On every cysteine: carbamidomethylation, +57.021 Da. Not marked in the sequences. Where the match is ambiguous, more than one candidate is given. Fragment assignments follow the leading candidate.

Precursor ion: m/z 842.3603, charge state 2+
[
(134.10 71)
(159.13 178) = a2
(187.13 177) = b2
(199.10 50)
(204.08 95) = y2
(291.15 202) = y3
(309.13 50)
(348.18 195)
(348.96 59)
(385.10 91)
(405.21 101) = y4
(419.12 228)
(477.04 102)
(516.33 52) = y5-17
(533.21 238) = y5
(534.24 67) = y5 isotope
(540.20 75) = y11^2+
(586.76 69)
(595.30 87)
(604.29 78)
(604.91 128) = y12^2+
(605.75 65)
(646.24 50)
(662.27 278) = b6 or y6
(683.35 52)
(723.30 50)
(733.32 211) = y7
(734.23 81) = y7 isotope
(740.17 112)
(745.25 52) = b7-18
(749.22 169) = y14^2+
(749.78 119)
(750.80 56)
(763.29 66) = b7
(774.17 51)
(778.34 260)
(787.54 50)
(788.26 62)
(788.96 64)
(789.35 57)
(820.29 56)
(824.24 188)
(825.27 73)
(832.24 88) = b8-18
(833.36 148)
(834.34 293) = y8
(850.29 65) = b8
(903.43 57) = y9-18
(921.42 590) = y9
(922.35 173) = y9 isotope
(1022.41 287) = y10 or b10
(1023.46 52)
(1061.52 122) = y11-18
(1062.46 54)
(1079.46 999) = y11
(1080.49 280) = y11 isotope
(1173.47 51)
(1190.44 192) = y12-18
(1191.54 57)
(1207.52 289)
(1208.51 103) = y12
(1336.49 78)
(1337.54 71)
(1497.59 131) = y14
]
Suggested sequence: SVCEQ(+0.98)GTSTAEQNSGK, 0.55
Measured neutral mass: 1682.706 Da

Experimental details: Source organism: Mus musculus. Proteolysis was carried out with trypsin. Note that the data were acquired on Orbitrap Fusion Lumos with HCD fragmentation. The fragment scans are low resolution (about ±0.5 m/z).